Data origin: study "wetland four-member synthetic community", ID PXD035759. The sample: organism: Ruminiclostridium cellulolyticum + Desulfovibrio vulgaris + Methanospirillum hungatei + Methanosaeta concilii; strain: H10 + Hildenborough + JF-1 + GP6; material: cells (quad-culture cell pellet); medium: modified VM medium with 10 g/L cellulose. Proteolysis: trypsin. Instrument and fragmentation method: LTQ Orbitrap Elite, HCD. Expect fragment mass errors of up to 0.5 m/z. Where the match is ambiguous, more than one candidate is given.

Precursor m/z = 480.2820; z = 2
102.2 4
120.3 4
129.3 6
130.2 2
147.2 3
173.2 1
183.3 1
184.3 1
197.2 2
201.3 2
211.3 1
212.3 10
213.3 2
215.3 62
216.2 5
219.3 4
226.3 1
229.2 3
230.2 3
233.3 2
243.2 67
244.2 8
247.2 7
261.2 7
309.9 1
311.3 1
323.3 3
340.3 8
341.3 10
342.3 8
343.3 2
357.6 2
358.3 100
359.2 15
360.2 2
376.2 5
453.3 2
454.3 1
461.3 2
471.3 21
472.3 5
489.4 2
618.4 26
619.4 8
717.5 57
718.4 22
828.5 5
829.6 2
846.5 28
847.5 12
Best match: IEVFLPNK (99%)
Error: +0.7 ppm
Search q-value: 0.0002
Protein match: Peptidase S1 and S6 chymotrypsin/Hap (Ccel_1890, B8I395)
Location: 274-281
Observed mass: 958.549 Da
Peaks accounted for:
mz,ion
120.3,immonium F
147.2,y1
215.3,a2
243.2,b2
261.2,y2
340.3,y3-H2O
341.3,y3-NH3
342.3,b3
358.3,y3
359.2,y3 M+1
489.4,b4
618.4,y5
619.4,y5 M+1
717.5,y6
718.4,y6 M+1
828.5,y7-H2O
846.5,y7
847.5,y7 M+1